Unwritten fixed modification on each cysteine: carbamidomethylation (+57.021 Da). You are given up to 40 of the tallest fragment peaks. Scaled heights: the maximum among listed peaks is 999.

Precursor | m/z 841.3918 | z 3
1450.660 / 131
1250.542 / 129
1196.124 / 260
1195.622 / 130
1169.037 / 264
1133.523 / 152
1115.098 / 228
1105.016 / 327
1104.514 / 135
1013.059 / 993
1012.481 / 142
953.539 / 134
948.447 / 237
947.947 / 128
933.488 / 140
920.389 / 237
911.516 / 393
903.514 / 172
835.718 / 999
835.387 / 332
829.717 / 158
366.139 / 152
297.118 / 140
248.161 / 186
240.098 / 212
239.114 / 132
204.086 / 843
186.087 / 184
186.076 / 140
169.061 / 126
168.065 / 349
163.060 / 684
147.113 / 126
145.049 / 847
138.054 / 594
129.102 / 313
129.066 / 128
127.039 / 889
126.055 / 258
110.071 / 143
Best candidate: QQETTTHFVSLSDKGNEGEGETK
Confidence in the match: strong
Molecular formula: C104H164N30O43; Theoretical neutral mass: 2521.1569 Da; Precursor mass error: -1.3 ppm; Bonds covered: 6 of 22; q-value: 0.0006; Neutral mass: 2521.154 Da; Residues the ladder does not order: E3-V9, S10-L11, S12-K14, G15-E21
Annotation: imm. H at 110.071, y(1)-H2O at 129.102, y(1) at 147.113, b(2)-H2O at 239.114, b(2)-NH3 at 240.098, y(2) at 248.161, parent-H2O 3+ at 835.387, parent-NH3 3+ at 835.718, y(9) at 920.389, y(21) 2+ at 1133.523, y(12) at 1250.542, y(14) at 1450.660

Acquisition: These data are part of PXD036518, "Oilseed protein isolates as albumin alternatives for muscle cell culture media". Conditions of this sample: organism: Brassica napus; material: rapeseed protein isolate; extract: alkaline extraction, acid precipitation, soluble at pH 7.2, ultrafiltration 3 kDa. The proteins underwent trypsin digestion. Instrument and fragmentation method: Orbitrap Exploris 480, HCD.